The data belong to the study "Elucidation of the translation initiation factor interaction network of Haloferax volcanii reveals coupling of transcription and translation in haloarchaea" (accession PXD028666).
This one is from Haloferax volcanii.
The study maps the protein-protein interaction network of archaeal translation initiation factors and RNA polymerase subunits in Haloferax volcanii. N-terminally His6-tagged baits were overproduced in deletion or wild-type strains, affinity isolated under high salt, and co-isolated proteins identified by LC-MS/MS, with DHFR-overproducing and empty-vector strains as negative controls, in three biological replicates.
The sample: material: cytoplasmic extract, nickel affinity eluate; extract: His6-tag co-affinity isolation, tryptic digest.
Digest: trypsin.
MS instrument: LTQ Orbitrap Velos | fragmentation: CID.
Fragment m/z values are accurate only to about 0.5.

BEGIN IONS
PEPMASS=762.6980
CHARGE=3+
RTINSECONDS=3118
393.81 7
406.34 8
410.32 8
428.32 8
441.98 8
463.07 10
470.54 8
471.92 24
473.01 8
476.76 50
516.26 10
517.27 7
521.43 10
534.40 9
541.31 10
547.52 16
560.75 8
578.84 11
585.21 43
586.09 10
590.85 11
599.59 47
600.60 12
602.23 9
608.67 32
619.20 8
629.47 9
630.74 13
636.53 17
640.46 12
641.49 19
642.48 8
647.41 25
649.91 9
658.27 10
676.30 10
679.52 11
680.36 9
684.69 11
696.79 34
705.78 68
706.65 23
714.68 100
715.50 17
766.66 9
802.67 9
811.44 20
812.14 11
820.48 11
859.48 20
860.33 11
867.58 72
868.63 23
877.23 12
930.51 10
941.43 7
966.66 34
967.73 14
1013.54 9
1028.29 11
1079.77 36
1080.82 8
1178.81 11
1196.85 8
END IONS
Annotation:
| m/z | ion |
|---|---|
| 393.81 | y7²⁺ |
| 471.92 | y8²⁺ |
| 608.67 | y11²⁺ |
| 406.34 | y11³⁺ |
| 714.68 | y13²⁺ |
| 476.76 | y13³⁺ |
| 877.23 | y16²⁺ |
| 585.21 | y16³⁺ |
| 1013.54 | y19²⁺ |
| 676.30 | y19³⁺ |
| 534.40 | b5 |
| 647.41 | b6 |
| 859.48 | b8 |
| 1028.29 | b19²⁺ |
| 599.59 | y11-H2O²⁺ |
| 516.26 | b5-H2O |
| 860.33 | b8+i |
Match: METGDIPDPDGTDRRAVVEGR (strong)
Molecular formula: C92H152N30O36S | Calculated mass: 2285.0706 Da | Precursor error: +0.7 ppm | Backbone bonds with an ion: 8 of 20 | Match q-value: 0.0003 | Protein match: 5'-nucleotidase SurE (surE1, D4GXG7) | Location: 216-236 | Organism: Haloferax volcanii | Neutral mass: 2285.072 Da